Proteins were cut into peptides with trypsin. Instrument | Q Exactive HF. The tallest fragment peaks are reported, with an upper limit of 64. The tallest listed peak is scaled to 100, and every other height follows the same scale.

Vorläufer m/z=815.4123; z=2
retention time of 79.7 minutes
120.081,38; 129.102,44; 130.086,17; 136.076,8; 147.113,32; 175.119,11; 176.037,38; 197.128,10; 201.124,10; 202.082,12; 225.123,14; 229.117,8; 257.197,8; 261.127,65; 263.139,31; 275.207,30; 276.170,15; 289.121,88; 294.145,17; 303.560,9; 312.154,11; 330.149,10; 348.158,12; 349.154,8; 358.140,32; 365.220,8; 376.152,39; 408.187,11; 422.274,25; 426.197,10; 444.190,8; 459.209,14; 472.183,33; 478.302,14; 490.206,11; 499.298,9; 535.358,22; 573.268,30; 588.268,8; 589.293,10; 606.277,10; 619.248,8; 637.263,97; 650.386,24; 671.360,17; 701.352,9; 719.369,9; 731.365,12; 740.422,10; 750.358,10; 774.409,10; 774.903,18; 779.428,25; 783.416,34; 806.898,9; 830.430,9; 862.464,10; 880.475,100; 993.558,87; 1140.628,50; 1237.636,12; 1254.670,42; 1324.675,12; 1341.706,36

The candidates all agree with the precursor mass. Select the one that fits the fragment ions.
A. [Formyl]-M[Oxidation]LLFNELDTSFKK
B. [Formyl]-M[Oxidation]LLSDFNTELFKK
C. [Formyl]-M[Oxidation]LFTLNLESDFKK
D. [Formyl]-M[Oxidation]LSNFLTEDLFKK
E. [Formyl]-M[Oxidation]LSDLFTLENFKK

D; [Formyl]-M[Oxidation]LSNFLTEDLFKK. Matches among the b and y ions: 7 for A, 8 for B, 7 for C, 16 for D and 9 for E.

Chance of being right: 90%
Fragment matches:
m/z 120.08: imm. F
m/z 129.10: y1-H2O
m/z 130.09: y1-NH3
m/z 147.11: y1
m/z 176.04: b1
m/z 201.12: int(LS)
m/z 202.08: int(SN)
m/z 225.12: b2-CH4SO
m/z 229.12: int(DL)
m/z 257.20: y2-H2O
m/z 261.13: a2
m/z 275.21: y2
m/z 276.17: int(FK)
m/z 289.12: b2
m/z 312.15: b3-CH4SO
m/z 348.16: a3
m/z 358.14: b3-H2O
m/z 376.15: b3
m/z 422.27: y3
m/z 426.20: b4-CH4SO
m/z 459.21: int(LTED)
m/z 472.18: b4-H2O
m/z 535.36: y4
m/z 573.27: b5-CH4SO
m/z 619.25: b5-H2O
m/z 637.26: b5
m/z 650.39: y5
m/z 671.36: y11^2
m/z 779.43: y6
m/z 783.42: parent-CH4SO^2
m/z 806.90: parent-NH3^2
m/z 862.46: y7-H2O
m/z 880.48: y7
m/z 993.56: y8
m/z 1140.63: y9
m/z 1237.64: y10-NH3
m/z 1254.67: y10
m/z 1324.68: y11-NH3
m/z 1341.71: y11